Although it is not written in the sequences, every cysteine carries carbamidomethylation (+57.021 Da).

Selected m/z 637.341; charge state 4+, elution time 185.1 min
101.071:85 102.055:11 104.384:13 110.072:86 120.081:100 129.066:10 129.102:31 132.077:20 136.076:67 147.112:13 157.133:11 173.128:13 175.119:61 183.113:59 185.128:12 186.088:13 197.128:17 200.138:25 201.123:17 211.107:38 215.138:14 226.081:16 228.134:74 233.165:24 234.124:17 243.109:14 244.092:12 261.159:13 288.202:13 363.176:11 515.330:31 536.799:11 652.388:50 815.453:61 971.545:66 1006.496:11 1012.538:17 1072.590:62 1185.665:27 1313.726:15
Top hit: LNQDTPGHASIVQLTGVYHNLLR
Confidence: high, 90%
Formula: C112H180N34O34
Bond coverage: 10 of 22
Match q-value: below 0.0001
From protein: PKHD-type hydroxylase BB1978 (BB1978, P0A3X3)
Protein positions: 199-221
Protein's organism: Bordetella bronchiseptica
Measured neutral mass: 2545.335 Da
Peak annotations: Imm-Q = 101.071 | Imm-H = 110.072 | Imm-Y = 136.076 | internal-SI-CO = 173.128 | y1 = 175.119 | internal-SI-H2O = 183.113 | internal-LT-H2O = 197.128 | a2 = 200.138 | internal-SI = 201.123 | b2-NH3 = 211.107 | internal-LT = 215.138 | b2 = 228.134 | internal-NQ = 243.109 | internal-QD = 244.092 | y2 = 288.202 | internal-PGHA = 363.176 | y4 = 515.330 | y9 2+ = 536.799 | y5 = 652.388 | y6 = 815.453 | y8 = 971.545 | y9 = 1072.590 | y10 = 1185.665 | y11 = 1313.726

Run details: The material is from Bordetella bronchiseptica. Sample conditions: material: cells; medium: Stainer-Scholte medium. Protein cleavage by trypsin. Note that the instrument was Q Exactive.